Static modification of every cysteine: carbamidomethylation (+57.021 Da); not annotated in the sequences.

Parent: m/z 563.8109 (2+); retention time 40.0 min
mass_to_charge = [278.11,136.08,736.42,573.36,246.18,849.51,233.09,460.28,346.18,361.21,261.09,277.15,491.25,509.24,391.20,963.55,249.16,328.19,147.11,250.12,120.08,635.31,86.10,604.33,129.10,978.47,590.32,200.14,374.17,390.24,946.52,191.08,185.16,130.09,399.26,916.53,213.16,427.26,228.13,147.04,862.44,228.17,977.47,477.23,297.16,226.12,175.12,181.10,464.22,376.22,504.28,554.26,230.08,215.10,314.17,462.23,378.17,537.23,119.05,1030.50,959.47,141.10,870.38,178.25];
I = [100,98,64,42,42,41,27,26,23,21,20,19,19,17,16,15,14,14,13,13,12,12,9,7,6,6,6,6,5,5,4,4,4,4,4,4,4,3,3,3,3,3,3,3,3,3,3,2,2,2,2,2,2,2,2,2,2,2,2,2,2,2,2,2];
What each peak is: 147.11 (y1 +K); 246.18 (y2 +V); 361.21 (y3 +D); 460.28 (y4 +V); 573.36 (y5 +I); 736.42 (y6 +Y); 849.51 (y7 +I); 963.55 (y8 +N); 278.11 (b2 +YN); 391.20 (b3 +I); 554.26 (b4 +Y); 129.10 (y1-H2O); 130.09 (y1-NH3); 228.17 (y2-H2O); 946.52 (y8-NH3); 261.09 (b2-NH3); 374.17 (b3-NH3); 537.23 (b4-NH3); 250.12 (a2); 185.16 (int. IV-CO); 200.14 (int. NI-CO); 213.16 (int. IV); 215.10 (int. VD); 228.13 (int. NI); 249.16 (int. IY-CO); 277.15 (int. IY); 314.17 (int. VDV); 328.19 (int. IVD); 376.22 (int. YIV); 390.24 (int. IYI); 427.26 (int. IVDV); 491.25 (int. YIVD); 504.28 (int. NIYI); 86.10 (immonium L/I); 136.08 (immonium Y)
Candidate: YNIYIVDVK
ID confidence: 99%
PTMs: none
Share of listed intensity explained: 80%
Bond coverage: 8 of 8
Residues the ladder does not order: none

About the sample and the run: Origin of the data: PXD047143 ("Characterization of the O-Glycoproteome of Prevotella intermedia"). The sample is from Prevotella intermedia ATCC 25611 = DSM 20706. The sample: strain: ATCC 25611. Protease: trypsin. The mass spectrometer was Orbitrap Fusion Lumos.